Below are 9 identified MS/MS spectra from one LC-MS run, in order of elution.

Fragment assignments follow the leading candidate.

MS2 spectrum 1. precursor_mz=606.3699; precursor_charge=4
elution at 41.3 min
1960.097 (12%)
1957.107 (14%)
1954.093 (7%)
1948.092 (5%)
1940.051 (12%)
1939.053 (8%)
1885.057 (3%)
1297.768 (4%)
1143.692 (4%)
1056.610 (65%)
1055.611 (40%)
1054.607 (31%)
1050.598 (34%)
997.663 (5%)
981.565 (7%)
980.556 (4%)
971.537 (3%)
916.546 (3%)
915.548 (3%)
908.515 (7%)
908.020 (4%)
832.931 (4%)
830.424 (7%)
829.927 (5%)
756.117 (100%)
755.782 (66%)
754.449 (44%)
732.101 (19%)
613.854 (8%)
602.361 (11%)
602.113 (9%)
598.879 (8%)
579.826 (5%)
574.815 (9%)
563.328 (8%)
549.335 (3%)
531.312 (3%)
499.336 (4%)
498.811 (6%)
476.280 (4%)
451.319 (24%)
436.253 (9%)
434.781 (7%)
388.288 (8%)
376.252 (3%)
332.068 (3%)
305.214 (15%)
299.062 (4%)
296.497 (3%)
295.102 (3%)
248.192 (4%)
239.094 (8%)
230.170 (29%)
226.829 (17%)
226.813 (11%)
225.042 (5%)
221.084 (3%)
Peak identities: 451.32 y1, 997.66 y3, 499.34 y3^2, 598.88 y5^2, 476.28 y7^3, 436.25 b1, 434.78 b2^2, 498.81 b3^2, 563.33 b4^2, 613.85 b5^2, 602.11 p-NH3^4, 305.21 tag ion, 602.36 p-NH3^4 iso1
Suggested sequence: (+304.21)-MK(+304.21)QETAQNK(+304.21)K(+304.21)
Est. probability: 90%
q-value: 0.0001
From protein: Ribosomal protein uS12 methylthiotransferase RimO (rimO, Q6MGT1)
Organism: Bdellovibrio bacteriovorus
Precursor neutral mass: 2421.450 Da

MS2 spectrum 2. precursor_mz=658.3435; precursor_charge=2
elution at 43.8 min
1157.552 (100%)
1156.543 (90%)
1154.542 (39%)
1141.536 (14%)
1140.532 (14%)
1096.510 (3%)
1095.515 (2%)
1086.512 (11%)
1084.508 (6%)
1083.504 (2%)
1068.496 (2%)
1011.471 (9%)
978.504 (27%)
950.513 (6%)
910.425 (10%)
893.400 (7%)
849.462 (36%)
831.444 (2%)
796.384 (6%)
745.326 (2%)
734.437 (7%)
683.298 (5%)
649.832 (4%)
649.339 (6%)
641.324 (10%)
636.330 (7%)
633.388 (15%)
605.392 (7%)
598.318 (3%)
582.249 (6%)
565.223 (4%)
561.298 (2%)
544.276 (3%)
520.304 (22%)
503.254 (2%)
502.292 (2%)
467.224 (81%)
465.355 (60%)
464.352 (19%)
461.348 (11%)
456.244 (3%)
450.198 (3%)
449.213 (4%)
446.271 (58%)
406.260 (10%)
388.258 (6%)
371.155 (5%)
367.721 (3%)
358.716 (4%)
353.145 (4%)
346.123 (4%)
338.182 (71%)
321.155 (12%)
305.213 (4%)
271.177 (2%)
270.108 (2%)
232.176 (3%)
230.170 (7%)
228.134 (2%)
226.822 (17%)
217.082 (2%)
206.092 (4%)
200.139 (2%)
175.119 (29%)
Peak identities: 175.12 y1, 338.18 y2, 467.22 y3, 582.25 y4, 683.30 y5, 796.38 y6, 910.43 y7, 406.26 b1, 520.30 b2, 633.39 b3, 734.44 b4, 849.46 b5, 978.50 b6, 321.16 y2-NH3, 449.21 y3-H2O, 450.20 y3-NH3, 565.22 y4-NH3, 893.40 y7-NH3, 502.29 b2-H2O, 831.44 b5-H2O, 605.39 a3, 950.51 a6, 649.34 p-H2O^2, 649.83 p-NH3^2, 200.14 internal NI-CO, 217.08 internal TD, 228.13 internal NI, 346.12 internal TDE, 305.21 tag ion
Suggested sequence: (+304.21)-TNITDEYR
Est. probability: 99%
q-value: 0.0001
From protein: Poxvirus G6 (Bd3605, Q6MHE4)
Organism: Bdellovibrio bacteriovorus
Precursor neutral mass: 1314.672 Da

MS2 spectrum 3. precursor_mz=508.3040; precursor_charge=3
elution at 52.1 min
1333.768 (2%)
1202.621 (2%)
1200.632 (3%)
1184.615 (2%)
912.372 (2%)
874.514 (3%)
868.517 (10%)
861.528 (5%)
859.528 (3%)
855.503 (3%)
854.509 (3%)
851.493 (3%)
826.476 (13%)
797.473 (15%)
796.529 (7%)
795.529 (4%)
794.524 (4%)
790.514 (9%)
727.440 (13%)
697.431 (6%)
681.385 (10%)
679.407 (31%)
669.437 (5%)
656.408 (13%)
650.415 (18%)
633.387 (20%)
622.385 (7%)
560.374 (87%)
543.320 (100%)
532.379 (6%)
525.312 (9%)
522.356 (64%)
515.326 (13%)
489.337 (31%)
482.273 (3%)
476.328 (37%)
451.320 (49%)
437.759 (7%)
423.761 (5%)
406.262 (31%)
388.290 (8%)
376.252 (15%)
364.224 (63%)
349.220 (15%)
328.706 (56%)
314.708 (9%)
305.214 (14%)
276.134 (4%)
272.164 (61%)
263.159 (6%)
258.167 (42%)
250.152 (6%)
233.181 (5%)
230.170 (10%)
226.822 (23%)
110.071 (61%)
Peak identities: 451.32 y1, 622.39 y3, 679.41 y4, 826.48 y5, 482.27 y6^2, 376.25 b1, 489.34 b2, 560.37 b3, 697.43 b4, 349.22 b4^2, 532.38 a3, 669.44 a4, 110.07 imm H, 305.21 tag ion
Suggested sequence: (+304.21)-ALAHFGGNK(+304.21)
Est. probability: 99%
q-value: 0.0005
Precursor neutral mass: 1521.890 Da

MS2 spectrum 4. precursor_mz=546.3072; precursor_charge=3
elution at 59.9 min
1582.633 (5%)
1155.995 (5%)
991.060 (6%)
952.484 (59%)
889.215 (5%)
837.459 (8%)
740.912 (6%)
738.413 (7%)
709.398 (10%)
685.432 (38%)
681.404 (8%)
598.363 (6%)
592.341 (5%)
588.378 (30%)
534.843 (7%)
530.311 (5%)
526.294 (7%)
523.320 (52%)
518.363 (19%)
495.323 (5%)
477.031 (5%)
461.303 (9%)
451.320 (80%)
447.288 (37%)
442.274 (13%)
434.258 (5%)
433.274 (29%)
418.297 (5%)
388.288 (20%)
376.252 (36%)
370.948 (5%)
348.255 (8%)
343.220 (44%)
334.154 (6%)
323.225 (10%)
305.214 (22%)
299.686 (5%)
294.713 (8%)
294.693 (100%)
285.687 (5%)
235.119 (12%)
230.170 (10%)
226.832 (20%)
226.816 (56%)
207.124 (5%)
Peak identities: 451.32 y1, 588.38 y2, 294.69 y2^2, 685.43 y3, 343.22 y3^2, 376.25 b1, 523.32 b2, 709.40 b3, 837.46 b4, 952.48 b5, 348.26 a1, 495.32 a2, 681.40 a3, 207.12 internal PH-CO, 235.12 internal PH, 334.15 internal FW, 305.21 tag ion
Suggested sequence: (+304.21)-AFWQDPHK(+304.21)
Est. probability: 99%
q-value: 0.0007
From protein: Aminopeptidase N (pepN, Q6MK88)
Organism: Bdellovibrio bacteriovorus
Precursor neutral mass: 1635.900 Da

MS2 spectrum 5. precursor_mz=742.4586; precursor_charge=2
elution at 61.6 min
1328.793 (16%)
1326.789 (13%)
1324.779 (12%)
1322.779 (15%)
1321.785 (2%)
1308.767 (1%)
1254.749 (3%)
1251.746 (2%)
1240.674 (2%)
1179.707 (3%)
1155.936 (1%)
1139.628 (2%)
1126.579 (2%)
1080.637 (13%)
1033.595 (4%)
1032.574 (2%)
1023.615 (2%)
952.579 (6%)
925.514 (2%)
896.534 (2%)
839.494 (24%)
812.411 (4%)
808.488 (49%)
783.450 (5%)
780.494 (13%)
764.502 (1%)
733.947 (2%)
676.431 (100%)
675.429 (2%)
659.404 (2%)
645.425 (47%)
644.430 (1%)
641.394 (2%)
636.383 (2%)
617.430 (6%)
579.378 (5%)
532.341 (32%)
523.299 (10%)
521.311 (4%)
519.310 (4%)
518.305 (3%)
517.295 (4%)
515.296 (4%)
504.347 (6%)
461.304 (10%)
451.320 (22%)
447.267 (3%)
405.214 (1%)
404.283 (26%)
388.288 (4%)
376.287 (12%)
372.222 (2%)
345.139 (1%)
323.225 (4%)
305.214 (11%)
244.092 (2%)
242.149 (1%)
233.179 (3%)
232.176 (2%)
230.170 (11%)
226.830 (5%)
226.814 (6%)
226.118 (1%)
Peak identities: 451.32 y1, 579.38 y2, 676.43 y3, 839.49 y4, 952.58 y5, 1023.62 y6, 1080.64 y7, 404.28 b1, 461.30 b2, 532.34 b3, 645.43 b4, 808.49 b5, 1033.60 b7, 659.40 y3-NH3, 376.29 a1, 504.35 a3, 617.43 a4, 780.49 a5, 733.95 p-NH3^2, 226.12 internal PQ, 242.15 internal GAL, 405.21 internal GALY, 305.21 tag ion
Suggested sequence: (+304.21)-VGALYPQK(+304.21)
Est. probability: 99%
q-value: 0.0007
From protein: Phosphoglucosamine mutase (glmM, Q6MLS4)
Organism: Bdellovibrio bacteriovorus
Precursor neutral mass: 1482.903 Da

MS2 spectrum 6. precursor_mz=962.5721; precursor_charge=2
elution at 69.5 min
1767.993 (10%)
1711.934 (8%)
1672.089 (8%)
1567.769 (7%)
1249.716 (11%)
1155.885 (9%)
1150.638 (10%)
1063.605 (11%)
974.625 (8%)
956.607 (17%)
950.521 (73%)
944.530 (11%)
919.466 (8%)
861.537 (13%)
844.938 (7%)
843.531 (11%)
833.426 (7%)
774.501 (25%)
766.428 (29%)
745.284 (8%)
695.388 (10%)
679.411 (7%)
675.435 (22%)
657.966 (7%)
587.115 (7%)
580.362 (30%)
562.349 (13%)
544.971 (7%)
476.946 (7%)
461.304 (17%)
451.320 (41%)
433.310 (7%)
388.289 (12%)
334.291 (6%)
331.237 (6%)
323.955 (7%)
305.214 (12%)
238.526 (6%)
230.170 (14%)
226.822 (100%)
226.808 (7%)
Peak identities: 451.32 y1, 679.41 y3, 766.43 y4, 950.52 y6, 1063.61 y7, 1150.64 y8, 1249.72 y9, 461.30 b2, 562.35 b3, 675.44 b4, 774.50 b5, 861.54 b6, 974.63 b7, 843.53 b6-H2O, 956.61 b7-H2O, 433.31 a2, 305.21 tag ion
Suggested sequence: (+304.21)-GVTLVSLPSSNNK(+304.21)
Est. probability: 99%
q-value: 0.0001
From protein: Uncharacterized protein (Bd0334, Q6MQW8)
Organism: Bdellovibrio bacteriovorus
Precursor neutral mass: 1923.130 Da

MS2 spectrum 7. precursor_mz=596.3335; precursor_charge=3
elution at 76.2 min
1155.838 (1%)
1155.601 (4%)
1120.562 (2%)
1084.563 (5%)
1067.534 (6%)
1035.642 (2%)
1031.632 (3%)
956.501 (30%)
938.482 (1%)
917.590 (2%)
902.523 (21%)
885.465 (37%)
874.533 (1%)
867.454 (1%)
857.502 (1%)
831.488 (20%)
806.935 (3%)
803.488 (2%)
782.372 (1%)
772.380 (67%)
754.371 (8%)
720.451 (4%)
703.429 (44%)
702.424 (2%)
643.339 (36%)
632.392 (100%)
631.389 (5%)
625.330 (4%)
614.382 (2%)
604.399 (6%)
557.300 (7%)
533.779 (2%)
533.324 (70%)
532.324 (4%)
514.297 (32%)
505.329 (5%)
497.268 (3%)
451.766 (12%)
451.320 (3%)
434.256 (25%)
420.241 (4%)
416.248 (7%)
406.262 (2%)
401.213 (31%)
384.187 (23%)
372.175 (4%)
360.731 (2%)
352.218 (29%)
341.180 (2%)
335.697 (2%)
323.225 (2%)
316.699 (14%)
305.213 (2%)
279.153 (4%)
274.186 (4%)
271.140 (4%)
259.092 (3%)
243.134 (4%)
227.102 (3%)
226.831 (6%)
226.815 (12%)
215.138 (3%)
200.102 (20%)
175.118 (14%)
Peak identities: 175.12 y1, 401.21 y3, 514.30 y4, 643.34 y5, 772.38 y6, 885.47 y7, 956.50 y8, 1084.56 y9, 1155.60 y10, 434.26 b1, 533.32 b2, 632.39 b3, 703.43 b4, 831.49 b5, 902.52 b6, 384.19 y3-NH3, 497.27 y4-NH3, 625.33 y5-H2O, 754.37 y6-H2O, 867.45 y7-H2O, 1067.53 y9-NH3, 533.78 y9-H2O^2, 614.38 b3-H2O, 406.26 a1, 505.33 a2, 604.40 a3, 803.49 a5, 874.53 a6, 200.10 internal AQ, 215.14 internal IE-CO, 227.10 internal PE, 243.13 internal IE, 259.09 internal EE, 271.14 internal AQA, 372.18 internal IEE, 305.21 tag ion
Suggested sequence: (+304.21)-EVVAQAIEELPER
Est. probability: 99%
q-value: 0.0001
From protein: RNA polymerase sigma factor (fliA, Q6MI54)
Organism: Bdellovibrio bacteriovorus
Precursor neutral mass: 1785.979 Da

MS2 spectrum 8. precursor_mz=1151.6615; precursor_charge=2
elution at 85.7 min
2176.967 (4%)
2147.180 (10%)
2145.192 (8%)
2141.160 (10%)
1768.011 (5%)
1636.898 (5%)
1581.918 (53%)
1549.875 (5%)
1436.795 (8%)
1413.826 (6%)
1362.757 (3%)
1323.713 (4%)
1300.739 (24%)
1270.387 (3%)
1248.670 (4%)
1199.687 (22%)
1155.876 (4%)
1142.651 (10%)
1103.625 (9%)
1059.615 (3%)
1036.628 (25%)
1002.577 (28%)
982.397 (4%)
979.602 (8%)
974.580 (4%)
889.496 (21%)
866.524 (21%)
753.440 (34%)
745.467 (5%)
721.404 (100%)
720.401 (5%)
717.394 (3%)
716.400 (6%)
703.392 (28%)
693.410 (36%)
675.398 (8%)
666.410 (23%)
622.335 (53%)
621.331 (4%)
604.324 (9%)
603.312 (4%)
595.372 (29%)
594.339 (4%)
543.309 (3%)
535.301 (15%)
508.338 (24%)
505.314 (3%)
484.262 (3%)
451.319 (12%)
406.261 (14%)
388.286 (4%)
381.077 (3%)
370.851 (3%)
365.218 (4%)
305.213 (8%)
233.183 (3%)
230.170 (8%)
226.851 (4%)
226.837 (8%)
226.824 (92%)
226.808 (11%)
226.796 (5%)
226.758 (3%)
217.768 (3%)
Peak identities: 451.32 y1, 508.34 y2, 595.37 y3, 666.41 y4, 753.44 y5, 866.52 y6, 979.60 y7, 1036.63 y8, 1199.69 y9, 1300.74 y10, 1413.83 y11, 1581.92 y13, 1768.01 y15, 406.26 b1, 535.30 b2, 622.34 b3, 721.40 b4, 889.50 b6, 1002.58 b7, 1103.63 b8, 1323.71 b10, 1436.80 b11, 1549.88 b12, 1636.90 b13, 604.32 b3-H2O, 703.39 b4-H2O, 1248.67 b9-H2O, 594.34 a3, 693.41 a4, 974.58 a7, 1142.65 p-H2O^2, 603.31 internal PAITYG, 305.21 tag ion
Suggested sequence: (+304.21)-TESVPAITYGLLSASGK(+304.21)
Est. probability: 99%
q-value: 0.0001
From protein: Uncharacterized protein (Bd2587, Q6MK27)
Organism: Bdellovibrio bacteriovorus
Precursor neutral mass: 2301.308 Da

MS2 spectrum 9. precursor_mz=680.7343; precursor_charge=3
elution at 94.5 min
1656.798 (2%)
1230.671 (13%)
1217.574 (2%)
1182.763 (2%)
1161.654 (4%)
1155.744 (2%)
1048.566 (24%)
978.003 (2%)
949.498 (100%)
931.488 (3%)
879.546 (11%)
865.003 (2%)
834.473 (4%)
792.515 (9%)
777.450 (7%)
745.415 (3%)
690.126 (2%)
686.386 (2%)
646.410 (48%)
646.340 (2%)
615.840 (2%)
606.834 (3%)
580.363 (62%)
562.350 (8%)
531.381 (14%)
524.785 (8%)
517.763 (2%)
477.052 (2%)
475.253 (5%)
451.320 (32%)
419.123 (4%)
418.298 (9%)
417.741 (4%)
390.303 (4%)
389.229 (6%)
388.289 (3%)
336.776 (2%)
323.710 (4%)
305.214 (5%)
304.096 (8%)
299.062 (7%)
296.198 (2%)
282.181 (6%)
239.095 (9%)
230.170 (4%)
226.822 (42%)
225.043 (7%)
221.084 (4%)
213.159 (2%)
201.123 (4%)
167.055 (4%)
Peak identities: 451.32 y1, 580.36 y2, 792.52 y4, 879.55 y5, 418.30 b1, 531.38 b2, 646.41 b3, 777.45 b4, 834.47 b5, 949.50 b6, 1048.57 b7, 1161.65 b8, 562.35 y2-H2O, 931.49 b6-H2O, 1230.67 b9-H2O, 390.30 a1, 201.12 internal LS, 213.16 internal VL, 304.10 internal DMG, 419.12 internal DMGD, 305.21 tag ion
Suggested sequence: (+304.21)-ILDMGDVLSLVEK(+304.21)
Est. probability: 99%
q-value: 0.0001
From protein: Signal recognition particle protein (srp54, Q6ML93)
Organism: Bdellovibrio bacteriovorus
Precursor neutral mass: 2039.181 Da

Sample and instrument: This one is from Bdellovibrio bacteriovorus HD100. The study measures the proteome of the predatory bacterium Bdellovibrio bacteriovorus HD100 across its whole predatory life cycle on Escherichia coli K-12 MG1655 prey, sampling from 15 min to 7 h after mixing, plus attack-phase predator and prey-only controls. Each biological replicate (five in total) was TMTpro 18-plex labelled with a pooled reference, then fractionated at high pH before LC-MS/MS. Recorded for this sample: strain: HD100 and K-12 MG1655; material: cell pellet; genotype: wild type; medium: Ca/HEPES buffer. The peptides result from digestion with trypsin. The spectra were recorded on Orbitrap Fusion Lumos.